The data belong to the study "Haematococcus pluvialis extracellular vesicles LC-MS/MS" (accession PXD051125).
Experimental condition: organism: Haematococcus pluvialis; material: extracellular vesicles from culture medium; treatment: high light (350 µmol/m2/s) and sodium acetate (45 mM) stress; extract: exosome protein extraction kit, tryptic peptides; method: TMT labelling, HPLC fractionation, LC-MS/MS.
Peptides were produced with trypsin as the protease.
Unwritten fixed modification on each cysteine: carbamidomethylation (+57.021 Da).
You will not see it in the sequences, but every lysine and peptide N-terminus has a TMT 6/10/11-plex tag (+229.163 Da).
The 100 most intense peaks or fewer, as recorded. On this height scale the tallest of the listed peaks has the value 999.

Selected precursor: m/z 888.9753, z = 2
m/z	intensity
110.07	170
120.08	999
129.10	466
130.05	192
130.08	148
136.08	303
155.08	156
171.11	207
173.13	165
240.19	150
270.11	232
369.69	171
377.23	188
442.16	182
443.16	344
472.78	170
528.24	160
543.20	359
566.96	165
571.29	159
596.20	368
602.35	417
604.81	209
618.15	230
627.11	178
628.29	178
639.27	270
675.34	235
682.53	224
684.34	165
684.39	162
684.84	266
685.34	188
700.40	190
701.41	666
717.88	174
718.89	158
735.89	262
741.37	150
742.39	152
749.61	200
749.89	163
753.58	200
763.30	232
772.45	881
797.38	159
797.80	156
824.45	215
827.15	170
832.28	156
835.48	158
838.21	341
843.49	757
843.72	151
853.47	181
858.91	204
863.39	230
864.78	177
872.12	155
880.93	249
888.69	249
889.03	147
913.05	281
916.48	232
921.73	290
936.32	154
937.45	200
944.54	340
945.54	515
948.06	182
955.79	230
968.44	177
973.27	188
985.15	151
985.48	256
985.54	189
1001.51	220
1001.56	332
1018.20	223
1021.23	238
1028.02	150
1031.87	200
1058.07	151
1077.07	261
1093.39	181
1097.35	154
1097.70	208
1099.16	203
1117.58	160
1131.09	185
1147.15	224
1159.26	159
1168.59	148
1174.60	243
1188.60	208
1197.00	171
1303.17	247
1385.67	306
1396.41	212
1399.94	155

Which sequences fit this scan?
#1 FPQVAATGDGPDIIF (99%)

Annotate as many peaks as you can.
immonium F = 120.08, int(DGP) = 270.11, b3 = 602.35, b4-NH3 = 684.39, b4 = 701.41, b5 = 772.45, b6 = 843.49, b7 = 944.54, b8 = 1001.56, b12 = 1385.67